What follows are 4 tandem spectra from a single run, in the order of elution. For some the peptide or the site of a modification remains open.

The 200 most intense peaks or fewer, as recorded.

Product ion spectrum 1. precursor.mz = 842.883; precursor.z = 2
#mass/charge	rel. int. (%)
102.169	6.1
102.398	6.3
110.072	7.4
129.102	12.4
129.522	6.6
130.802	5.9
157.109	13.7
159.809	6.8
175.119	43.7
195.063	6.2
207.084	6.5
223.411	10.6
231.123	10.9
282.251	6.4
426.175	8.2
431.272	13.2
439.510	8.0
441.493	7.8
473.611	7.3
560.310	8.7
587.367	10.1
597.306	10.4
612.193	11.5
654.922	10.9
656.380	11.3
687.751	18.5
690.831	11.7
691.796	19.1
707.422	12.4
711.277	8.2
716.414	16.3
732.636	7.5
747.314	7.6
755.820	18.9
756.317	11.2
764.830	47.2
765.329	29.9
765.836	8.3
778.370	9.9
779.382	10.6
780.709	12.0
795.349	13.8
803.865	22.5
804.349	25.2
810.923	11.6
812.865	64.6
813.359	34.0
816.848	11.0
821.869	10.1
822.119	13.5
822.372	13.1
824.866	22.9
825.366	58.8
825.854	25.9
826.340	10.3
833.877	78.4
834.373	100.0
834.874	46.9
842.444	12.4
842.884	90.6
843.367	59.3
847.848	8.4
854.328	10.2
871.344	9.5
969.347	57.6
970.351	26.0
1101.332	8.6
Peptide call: EMEAELEDERKQR with a sodium ion in place of a proton (+21.982 Da); the site is not settled
How sure: 90%
Fragment assignments: 157.109 -> y1-H2O | 175.119 -> y1 | 431.272 -> y3 | 587.367 -> y4 | 612.193 -> b5 | 691.796 -> b11 2+ | 716.414 -> y5 | 747.314 -> b12-NH3 2+ | 755.820 -> b12 2+ | 756.317 -> b12 2+ iso1 | 833.877 -> precursor-H2O 2+ | 834.373 -> precursor-NH3 2+ | 834.874 -> precursor-NH3 2+ iso1 | 842.884 -> precursor 2+ | 854.328 -> b7 | 969.347 -> b8 | 970.351 -> b8 iso1

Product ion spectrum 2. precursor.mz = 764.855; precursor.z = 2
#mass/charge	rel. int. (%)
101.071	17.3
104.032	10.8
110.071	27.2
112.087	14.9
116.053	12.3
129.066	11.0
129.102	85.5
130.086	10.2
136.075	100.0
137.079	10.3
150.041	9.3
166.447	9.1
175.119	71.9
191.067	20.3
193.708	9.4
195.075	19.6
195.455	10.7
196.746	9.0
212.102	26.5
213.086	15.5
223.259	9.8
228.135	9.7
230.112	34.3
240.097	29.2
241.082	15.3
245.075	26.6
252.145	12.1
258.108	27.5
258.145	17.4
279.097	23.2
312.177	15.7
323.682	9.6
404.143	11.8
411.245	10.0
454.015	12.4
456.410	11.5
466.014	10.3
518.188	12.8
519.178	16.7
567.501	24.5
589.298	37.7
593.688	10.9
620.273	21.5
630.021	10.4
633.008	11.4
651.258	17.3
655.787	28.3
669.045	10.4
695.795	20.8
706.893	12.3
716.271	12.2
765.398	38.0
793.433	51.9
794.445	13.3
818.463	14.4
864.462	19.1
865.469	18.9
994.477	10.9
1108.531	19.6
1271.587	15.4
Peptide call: QEYDEAGPS(fo)IVHR
How sure: 85%
Close rivals: something unlisted, 15%
Fragment assignments: 101.071 -> a1 | 110.071 -> imm. H | 112.087 -> imm. R-NH3 | 129.066 -> AG internal | 136.075 -> imm. Y | 137.079 -> imm. Y iso1 | 175.119 -> y1 | 195.075 -> PS(fo)-H2O internal | 213.086 -> PS(fo) internal | 230.112 -> a2 | 240.097 -> b2-H2O | 241.082 -> b2-NH3 | 245.075 -> DE internal | 258.108 -> b2 | 279.097 -> YD internal | 312.177 -> y2 | 404.143 -> b3-NH3 | 411.245 -> y3 | 518.188 -> b4-H2O | 519.178 -> b4-NH3 | 793.433 -> y7 | 864.462 -> y8 | 865.469 -> y8 iso1 | 1108.531 -> y10 | 1271.587 -> y11

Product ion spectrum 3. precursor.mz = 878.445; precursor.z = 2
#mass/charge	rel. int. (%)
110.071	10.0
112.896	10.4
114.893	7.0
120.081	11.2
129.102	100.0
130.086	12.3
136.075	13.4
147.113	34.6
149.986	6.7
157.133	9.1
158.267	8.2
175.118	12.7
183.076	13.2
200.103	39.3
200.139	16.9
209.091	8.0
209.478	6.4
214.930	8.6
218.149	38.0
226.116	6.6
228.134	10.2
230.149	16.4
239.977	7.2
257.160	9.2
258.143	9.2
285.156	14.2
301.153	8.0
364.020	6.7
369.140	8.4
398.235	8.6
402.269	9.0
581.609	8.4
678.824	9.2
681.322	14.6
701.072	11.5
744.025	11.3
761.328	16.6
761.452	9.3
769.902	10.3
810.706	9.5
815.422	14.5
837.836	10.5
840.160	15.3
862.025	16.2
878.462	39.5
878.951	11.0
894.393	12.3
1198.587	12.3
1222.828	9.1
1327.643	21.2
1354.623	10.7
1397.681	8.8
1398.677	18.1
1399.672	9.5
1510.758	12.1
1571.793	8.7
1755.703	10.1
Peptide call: AQTKEQADFAIEALAK with a sodium ion in place of a proton (+21.982 Da) (unlocalised)
How sure: 45%
Close rivals: AQTKEQADFALEALAK plus a sodium ion in place of a proton (+21.982 Da), site not determined, 45%
I/L variants: identical fragment masses.
Fragment assignments (top candidate): 120.081 -> imm. F | 129.102 -> y1-H2O | 130.086 -> y1-NH3 | 147.113 -> y1 | 183.076 -> b2-NH3 | 200.103 -> b2 | 200.139 -> y2-H2O | 218.149 -> y2 | 301.153 -> b3 | 402.269 -> y4 | 769.902 -> y14-H2O 2+ | 894.393 -> b8 | 1327.643 -> y12 | 1354.623 -> b12

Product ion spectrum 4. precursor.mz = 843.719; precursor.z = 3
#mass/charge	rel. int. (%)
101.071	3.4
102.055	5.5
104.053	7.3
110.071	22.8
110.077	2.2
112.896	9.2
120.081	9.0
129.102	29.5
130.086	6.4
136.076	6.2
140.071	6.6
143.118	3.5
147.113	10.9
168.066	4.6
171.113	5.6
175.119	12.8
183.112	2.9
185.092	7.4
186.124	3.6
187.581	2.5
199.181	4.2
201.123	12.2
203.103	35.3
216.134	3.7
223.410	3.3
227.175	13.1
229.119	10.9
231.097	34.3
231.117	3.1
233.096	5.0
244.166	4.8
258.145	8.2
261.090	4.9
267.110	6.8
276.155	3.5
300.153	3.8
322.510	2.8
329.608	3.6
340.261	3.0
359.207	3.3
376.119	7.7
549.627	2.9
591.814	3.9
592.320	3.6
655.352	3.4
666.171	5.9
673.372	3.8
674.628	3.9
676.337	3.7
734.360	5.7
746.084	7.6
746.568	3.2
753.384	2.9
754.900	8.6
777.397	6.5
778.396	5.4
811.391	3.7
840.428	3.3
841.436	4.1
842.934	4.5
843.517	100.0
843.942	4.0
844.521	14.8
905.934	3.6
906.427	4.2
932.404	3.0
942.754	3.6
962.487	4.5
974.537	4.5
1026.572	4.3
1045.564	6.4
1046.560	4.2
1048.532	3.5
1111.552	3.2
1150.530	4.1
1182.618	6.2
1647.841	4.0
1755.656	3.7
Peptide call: TEMEDLMSSKDDVGKSVHELEK with a sodium ion in place of a proton (+21.982 Da); the site is not settled
How sure: 40%
Close rivals: something unlisted, 60%
Fragment assignments: 102.055 -> imm. E | 104.053 -> imm. M | 110.071 -> imm. H | 129.102 -> y1-H2O | 130.086 -> y1-NH3 | 147.113 -> y1 | 203.103 -> a2 | 231.097 -> b2 | 258.145 -> y2-H2O | 276.155 -> y2 | 376.119 -> MED internal | 655.352 -> y5 | 753.384 -> y13 2+ | 840.428 -> y15 2+ | 841.436 -> y7 | 905.934 -> y16 2+ | 962.487 -> y17 2+ | 1026.572 -> y9

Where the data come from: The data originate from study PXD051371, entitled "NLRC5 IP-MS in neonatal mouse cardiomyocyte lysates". Species sampled: Mus musculus. Lysates immunoprecipitated with anti-NLRC5 or rabbit IgG on protein A/G magnetic beads, SDS-PAGE, digestion; nanoLC C18 60 min gradient on Easy nLC 1200, data-dependent acquisition on Q Exactive HF. The proteins underwent trypsin digestion. Instrument: Q Exactive HF; fragmentation: HCD.